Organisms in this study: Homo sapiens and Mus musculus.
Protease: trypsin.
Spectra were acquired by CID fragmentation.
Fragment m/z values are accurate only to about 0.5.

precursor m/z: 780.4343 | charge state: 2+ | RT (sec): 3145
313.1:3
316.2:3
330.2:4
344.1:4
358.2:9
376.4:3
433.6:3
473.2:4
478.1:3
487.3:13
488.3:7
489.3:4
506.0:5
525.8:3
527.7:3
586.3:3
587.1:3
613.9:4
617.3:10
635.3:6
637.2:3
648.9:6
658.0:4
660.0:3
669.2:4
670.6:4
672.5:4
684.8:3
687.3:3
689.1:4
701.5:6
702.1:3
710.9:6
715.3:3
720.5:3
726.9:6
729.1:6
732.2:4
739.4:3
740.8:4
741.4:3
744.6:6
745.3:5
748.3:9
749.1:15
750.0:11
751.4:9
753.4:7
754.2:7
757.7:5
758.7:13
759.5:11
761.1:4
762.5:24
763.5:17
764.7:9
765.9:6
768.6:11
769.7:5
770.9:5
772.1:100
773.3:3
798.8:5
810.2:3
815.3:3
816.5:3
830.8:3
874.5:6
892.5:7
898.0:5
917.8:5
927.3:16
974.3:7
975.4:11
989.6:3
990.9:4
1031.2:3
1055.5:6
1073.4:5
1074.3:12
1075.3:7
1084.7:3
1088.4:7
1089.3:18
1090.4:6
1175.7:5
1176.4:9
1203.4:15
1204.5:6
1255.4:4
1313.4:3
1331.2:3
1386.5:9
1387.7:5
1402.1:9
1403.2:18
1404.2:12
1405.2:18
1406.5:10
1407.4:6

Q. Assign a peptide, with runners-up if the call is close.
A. [TMT6plex]-QEVTGSSAVSPIR [near certain]

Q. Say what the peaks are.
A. 330.2 = a1 | 358.2 = b1 | 487.3 = b2 | 586.3 = b3 | 687.3 = b4 | 816.5 = y8 | 989.6 = b8 | 1175.7 = b10

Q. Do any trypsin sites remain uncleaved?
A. None present.